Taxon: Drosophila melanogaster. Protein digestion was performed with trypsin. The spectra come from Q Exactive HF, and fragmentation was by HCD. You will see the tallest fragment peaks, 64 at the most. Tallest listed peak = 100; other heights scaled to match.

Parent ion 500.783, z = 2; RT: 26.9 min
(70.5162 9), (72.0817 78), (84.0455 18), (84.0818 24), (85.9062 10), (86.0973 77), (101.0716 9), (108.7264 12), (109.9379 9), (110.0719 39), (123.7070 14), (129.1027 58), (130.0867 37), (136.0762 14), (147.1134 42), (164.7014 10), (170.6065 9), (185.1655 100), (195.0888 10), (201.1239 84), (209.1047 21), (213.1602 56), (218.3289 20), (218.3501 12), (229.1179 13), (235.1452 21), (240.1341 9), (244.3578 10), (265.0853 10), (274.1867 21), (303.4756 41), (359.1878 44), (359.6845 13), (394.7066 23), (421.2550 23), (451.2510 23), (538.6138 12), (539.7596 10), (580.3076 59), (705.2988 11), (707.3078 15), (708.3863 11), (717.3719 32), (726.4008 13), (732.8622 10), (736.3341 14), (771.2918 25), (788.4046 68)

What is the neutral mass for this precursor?
Mass (neutral) 999.551 Da, computed as (m/z − 1.00728) × 2.

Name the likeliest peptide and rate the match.
VLAHGFTQK (99%)

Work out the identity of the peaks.
72.08 [immonium V]; 84.05 [immonium Q-NH3]; 84.08 [immonium K-NH3]; 86.10 [immonium L/I]; 101.07 [immonium Q]; 110.07 [immonium H]; 129.10 [y1-H2O]; 130.09 [y1-NH3]; 147.11 [y1]; 185.17 [a2]; 195.09 [internal-HG]; 209.10 [internal-AH]; 213.16 [b2]; 359.19 [y6^2+]; 394.71 [y7^2+]; 421.26 [b4]; 451.25 [y8^2+]; 580.31 [y5]; 708.39 [b7-H2O]; 717.37 [y6]; 726.40 [b7]; 788.40 [y7]

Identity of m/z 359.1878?
The identity of the m/z 359.1878 peak is y6^2+: the last 6 residues (HGFTQK), charge 2+.

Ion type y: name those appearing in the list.
y1, y5, y6, y7 and y8.

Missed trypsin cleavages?
Zero missed sites.